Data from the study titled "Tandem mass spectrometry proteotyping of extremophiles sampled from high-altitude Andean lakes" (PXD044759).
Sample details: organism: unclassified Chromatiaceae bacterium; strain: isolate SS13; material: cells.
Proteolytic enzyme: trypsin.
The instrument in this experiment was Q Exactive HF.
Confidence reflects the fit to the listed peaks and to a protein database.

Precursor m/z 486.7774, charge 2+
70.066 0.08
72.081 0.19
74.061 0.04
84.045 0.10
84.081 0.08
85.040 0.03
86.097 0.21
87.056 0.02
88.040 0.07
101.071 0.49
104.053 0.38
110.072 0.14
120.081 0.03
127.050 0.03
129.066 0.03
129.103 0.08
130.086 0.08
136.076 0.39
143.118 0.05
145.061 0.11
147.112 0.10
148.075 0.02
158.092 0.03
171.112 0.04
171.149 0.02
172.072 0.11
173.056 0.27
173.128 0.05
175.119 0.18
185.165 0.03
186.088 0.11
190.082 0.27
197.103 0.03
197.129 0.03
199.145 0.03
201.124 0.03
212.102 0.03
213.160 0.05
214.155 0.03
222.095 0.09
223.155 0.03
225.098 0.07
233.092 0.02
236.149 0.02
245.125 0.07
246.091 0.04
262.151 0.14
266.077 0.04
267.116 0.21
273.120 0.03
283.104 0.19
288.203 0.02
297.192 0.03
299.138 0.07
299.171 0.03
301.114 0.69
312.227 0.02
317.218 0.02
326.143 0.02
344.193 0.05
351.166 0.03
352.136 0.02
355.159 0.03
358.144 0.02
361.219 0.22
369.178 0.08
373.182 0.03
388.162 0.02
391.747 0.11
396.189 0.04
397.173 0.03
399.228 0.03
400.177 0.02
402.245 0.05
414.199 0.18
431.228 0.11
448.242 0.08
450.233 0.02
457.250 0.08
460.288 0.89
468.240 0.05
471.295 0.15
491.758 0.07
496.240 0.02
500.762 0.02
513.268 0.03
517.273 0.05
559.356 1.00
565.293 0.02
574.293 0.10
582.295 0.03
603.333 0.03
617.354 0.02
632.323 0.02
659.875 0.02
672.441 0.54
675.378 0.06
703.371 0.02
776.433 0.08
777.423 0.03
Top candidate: DGQLVVVSR, near certain
Modified residues: none
Formula: C41H73N13O14
Calculated monoisotopic mass: 971.5400 Da
Neutral mass: 971.540 Da
Peak annotations: 175.119 (y1) | 262.151 (y2) | 361.219 (y3) | 460.288 (y4) | 559.356 (y5) | 672.441 (y6) | 173.056 (b2) | 301.114 (b3) | 414.199 (b4) | 513.268 (b5) | 158.092 (y1-NH3) | 245.125 (y2-NH3) | 344.193 (y3-NH3) | 391.747 (y7-H2O(2+)) | 283.104 (b3-H2O) | 396.189 (b4-H2O) | 397.173 (b4-NH3) | 496.240 (b5-NH3) | 88.040 (a1) | 145.061 (a2) | 273.120 (a3) | 171.149 (int(VV-CO)) | 185.165 (int(LV-CO)) | 186.088 (int(GQ)) | 199.145 (int(VV)) | 213.160 (int(LV)) | 299.171 (int(GQL)) | 312.227 (int(LVV)) | 72.081 (imm V) | 84.045 (imm Q-NH3) | 86.097 (imm L/I) | 101.071 (imm Q)